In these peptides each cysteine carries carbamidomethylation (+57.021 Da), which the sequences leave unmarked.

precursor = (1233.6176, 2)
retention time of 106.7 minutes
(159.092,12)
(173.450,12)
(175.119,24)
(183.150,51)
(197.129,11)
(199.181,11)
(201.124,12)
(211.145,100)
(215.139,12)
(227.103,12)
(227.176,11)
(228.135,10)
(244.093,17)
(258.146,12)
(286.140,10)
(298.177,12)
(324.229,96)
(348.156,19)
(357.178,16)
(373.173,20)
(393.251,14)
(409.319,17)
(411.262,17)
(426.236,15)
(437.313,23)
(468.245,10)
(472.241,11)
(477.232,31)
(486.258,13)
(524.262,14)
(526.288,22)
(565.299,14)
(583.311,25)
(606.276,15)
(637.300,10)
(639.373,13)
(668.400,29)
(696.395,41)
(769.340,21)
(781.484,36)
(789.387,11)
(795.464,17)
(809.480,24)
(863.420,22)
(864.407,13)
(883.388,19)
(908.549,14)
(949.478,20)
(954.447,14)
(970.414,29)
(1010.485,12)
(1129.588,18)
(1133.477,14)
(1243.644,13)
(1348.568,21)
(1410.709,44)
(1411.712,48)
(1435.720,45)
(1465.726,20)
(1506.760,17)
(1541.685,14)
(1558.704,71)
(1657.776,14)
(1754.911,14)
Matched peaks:
183.150  a2
197.129  int. VP
199.181  int. LL-CO
201.124  int. LS
211.145  b2
227.176  int. LL
244.093  int. NE
258.146  y2-H2O
286.140  int. DGI
298.177  int. PIS
324.229  b3
373.173  y3-NH3
409.319  a4
411.262  int. PLLS
426.236  int. PISQ
437.313  b4
477.232  y4
526.288  int. PLLSD
583.311  int. PLLSDG
606.276  y5
639.373  b6
668.400  a7
696.395  b7
769.340  y6
781.484  a8
809.480  b8
883.388  y7
908.549  b9
970.414  y8
1133.477  y9
1348.568  y11
1541.685  y13-NH3
1558.704  y13
1657.776  y14
Call: LPLLSDGIVPISQYSNYESNEK
Conf.: 90%
Modifications: none | Theoretical neutral mass: 2465.2326 Da | Error: -4.8 ppm | Matched intensity: 63% | Cleavages seen: 14 of 21 | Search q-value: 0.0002 | Source protein: AraC family transcriptional regulator (HMPREF0397_0286, D5RAQ1) | Observed mass: 2465.221 Da | Order not fixed by the main ion series: L1-P2, S5-D6, P10-I11, S12-Q13, S19-K22

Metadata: The sample was obtained from Fusobacterium nucleatum subsp. nucleatum ATCC 23726. Experimental condition: strain: ATCC 23726; material: cells; genome: NZ_CP028109.1. For digestion, trypsin was used. Instrument = Orbitrap Fusion; fragmentation = HCD.